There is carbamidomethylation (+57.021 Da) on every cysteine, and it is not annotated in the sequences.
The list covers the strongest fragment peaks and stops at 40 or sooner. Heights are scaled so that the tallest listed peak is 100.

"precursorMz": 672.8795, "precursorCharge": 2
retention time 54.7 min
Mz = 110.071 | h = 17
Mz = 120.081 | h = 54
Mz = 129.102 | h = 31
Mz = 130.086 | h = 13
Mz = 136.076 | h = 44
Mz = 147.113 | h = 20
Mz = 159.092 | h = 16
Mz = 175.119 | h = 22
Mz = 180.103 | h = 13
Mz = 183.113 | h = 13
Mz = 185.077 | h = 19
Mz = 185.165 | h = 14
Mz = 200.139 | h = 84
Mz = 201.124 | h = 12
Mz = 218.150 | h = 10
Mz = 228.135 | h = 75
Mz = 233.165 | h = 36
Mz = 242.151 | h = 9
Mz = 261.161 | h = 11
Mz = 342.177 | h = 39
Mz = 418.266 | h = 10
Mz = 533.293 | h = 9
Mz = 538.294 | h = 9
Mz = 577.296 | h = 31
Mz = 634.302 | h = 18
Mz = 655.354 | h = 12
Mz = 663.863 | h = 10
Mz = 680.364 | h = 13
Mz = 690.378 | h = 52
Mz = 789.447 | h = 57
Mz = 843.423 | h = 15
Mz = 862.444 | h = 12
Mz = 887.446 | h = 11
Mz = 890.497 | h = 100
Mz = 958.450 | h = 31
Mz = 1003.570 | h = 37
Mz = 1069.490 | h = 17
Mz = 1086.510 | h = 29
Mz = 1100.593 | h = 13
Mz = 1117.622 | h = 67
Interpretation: NLNLTVLSEVSR
Reliability: 0.99
Mods: none
Matched intensity: 55%
Bond coverage: 7 of 11
Order not fixed by the main ion series: N1-L2, S8-S11
Fragment assignments: y(1) (175.12) | y(5) (577.30) | y(6) (690.38) | y(7) (789.45) | y(8) (890.50) | y(9) (1003.57) | y(10) (1117.62) | b(2) (228.14) | b(3) (342.18) | y(10)-NH3 (1100.59) | b(5)-H2O (538.29) | a(2) (200.14) | internal TV-H2O (183.11) | internal TV (201.12)
Probably co-isolated: FLQDYFDGTLK [z=2] - y(1) (147.11) | b(2) (261.16) | y(4) (418.27) | y(5) (533.29) | y(6) (680.36) | y(7) (843.42) | y(8) (958.45) | y(9) (1086.51)

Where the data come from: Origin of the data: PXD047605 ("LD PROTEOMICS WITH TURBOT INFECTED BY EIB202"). The sample derives from Scophthalmus maximus. Digest: trypsin. Fragmentation: HCD; instrument: Q Exactive HF.